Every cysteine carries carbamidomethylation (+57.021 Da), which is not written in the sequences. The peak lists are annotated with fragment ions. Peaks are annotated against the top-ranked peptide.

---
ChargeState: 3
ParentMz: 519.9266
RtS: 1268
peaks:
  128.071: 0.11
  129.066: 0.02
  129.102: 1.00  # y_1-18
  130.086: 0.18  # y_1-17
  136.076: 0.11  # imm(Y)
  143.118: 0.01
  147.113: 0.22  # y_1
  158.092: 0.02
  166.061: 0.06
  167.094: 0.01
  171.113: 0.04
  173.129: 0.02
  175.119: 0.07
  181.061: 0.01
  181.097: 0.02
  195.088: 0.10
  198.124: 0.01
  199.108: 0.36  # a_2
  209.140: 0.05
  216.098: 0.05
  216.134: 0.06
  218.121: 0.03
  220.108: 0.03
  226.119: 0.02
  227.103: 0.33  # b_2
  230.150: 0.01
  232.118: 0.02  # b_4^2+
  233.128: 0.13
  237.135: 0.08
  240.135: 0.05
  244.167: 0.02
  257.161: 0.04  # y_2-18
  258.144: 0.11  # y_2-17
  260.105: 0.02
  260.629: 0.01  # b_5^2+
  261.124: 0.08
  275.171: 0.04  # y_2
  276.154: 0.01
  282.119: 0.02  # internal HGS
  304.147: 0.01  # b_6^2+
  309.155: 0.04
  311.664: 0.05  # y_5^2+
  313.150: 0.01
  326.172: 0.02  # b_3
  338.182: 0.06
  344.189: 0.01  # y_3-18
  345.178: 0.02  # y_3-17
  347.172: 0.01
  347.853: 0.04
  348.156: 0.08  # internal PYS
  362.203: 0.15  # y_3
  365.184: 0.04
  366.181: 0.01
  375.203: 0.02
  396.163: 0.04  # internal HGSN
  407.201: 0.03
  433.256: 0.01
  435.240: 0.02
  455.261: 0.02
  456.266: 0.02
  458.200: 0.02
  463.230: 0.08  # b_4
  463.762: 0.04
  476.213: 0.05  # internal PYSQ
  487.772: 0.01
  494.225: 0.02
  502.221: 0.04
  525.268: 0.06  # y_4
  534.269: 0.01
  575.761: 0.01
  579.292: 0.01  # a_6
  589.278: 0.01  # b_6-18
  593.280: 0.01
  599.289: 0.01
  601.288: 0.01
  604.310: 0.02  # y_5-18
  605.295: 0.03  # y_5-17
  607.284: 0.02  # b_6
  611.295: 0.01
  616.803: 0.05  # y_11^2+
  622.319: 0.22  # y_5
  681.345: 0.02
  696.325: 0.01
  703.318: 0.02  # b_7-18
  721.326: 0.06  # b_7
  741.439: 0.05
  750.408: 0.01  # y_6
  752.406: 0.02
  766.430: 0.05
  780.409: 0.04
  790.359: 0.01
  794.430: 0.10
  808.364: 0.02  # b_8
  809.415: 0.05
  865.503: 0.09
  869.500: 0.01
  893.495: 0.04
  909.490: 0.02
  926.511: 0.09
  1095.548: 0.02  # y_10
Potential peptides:
1) (+26)-AEVHGSNSKPYSQK: 0.90
Mods: an acetaldehyde adduct on the N-terminus
Calculated monoisotopic mass: 1556.7583 Da
Backbone bonds with an ion: 12 of 13
Measured neutral mass: 1556.758 Da
Residues whose order the peaks leave open: A1-E2

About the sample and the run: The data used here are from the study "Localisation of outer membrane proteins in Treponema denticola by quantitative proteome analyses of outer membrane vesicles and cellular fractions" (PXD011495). Material from Treponema denticola ATCC 35405 was analysed. Label-free proteomics of Treponema denticola outer membrane vesicles and cellular fractions to localise outer membrane proteins and lipoproteins. Whole cell samples are compared with other fractions across replicates. Experimental condition: strain: ATCC 35405. The protease used was trypsin. Instrument for these spectra: Q Exactive.